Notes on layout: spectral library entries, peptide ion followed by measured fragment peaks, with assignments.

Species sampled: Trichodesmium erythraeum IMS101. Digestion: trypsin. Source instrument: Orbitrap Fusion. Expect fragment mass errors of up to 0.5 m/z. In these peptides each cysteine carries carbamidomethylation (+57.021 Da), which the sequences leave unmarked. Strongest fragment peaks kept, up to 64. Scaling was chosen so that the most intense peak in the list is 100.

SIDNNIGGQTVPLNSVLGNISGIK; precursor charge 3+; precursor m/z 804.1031
147.2 = 9 = y1
173.2 = 35 = a2
183.2 = 34 = b2-H2O
201.2 = 14 = b2
211.2 = 24
285.1 = 12
297.2 = 9
316.2 = 11 = b3 or y6(2+)
317.2 = 12 = y3
325.2 = 36
326.2 = 27
327.1 = 11
344.1 = 21
394.2 = 27
395.2 = 12
404.3 = 29 = y4
412.2 = 31 = b4-H2O
413.2 = 13
425.2 = 12
429.2 = 14
457.3 = 13
483.3 = 11
493.3 = 13
494.3 = 9
510.2 = 11
511.3 = 13
517.4 = 10 = y5
525.3 = 12
526.2 = 16 = b5-H2O
527.2 = 23 = b5-NH3
528.3 = 11 = b5-NH3 iso1
542.3 = 9
544.2 = 16 = b5
595.3 = 9
612.3 = 10
624.3 = 9
631.4 = 14 = y6
639.3 = 10 = b6-H2O
640.3 = 16 = b6-NH3
657.4 = 22 = b6
688.4 = 75 = y7
689.4 = 34 = y7 iso1
690.4 = 11
782.4 = 9
801.5 = 100 = y8
882.3 = 10 = b9-NH3
900.5 = 23 = y9
901.5 = 12 = y9 iso1
965.4 = 10
982.5 = 11
983.4 = 11
987.5 = 24 = y10
988.5 = 16 = y10 iso1
1064.5 = 9
1082.5 = 11 = b11-NH3
1084.6 = 12 = y11-NH3
1101.6 = 35 = y11
1102.6 = 25 = y11 iso1
1103.6 = 13
1294.7 = 11 = y13-NH3
1311.6 = 44 = y13
1312.7 = 39 = y13 iso1
1313.7 = 21
1314.7 = 10
Est. probability: 99%

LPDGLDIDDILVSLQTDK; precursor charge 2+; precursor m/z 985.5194
169.1 = 27
175.1 = 36
183.1 = 24 = a2
199.2 = 28
213.1 = 28
215.2 = 23
270.1 = 52
288.0 = 36
298.0 = 26 = a3
314.1 = 26
326.2 = 29 = b3
340.1 = 29
341.1 = 30
355.1 = 58 = a4
361.1 = 28
363.1 = 38 = y3
383.1 = 35 = b4
401.1 = 28
426.1 = 30
427.2 = 25
430.2 = 25
457.2 = 28
459.2 = 42
466.2 = 23
468.2 = 29 = a5
484.2 = 32
491.2 = 26 = y4
498.2 = 43
499.0 = 29
502.3 = 34
515.3 = 25
524.3 = 26
531.2 = 23
551.3 = 25
565.3 = 26
589.7 = 27
601.3 = 26
604.3 = 38 = y5
611.3 = 23 = b6
623.3 = 25
656.2 = 24
672.3 = 37
691.3 = 40 = y6
692.3 = 27
706.2 = 36
726.3 = 23
727.3 = 24
739.4 = 24
744.3 = 33
757.3 = 28
785.5 = 28
786.4 = 26
790.3 = 38 = y7
791.2 = 24 = y7 iso1
841.4 = 24
941.1 = 30
954.4 = 46 = b9
955.4 = 27 = b9 iso1
1114.6 = 34 = y10-NH3
1124.6 = 29
1357.7 = 100
1358.6 = 40
1399.6 = 44
1470.6 = 23
Est. probability: 99%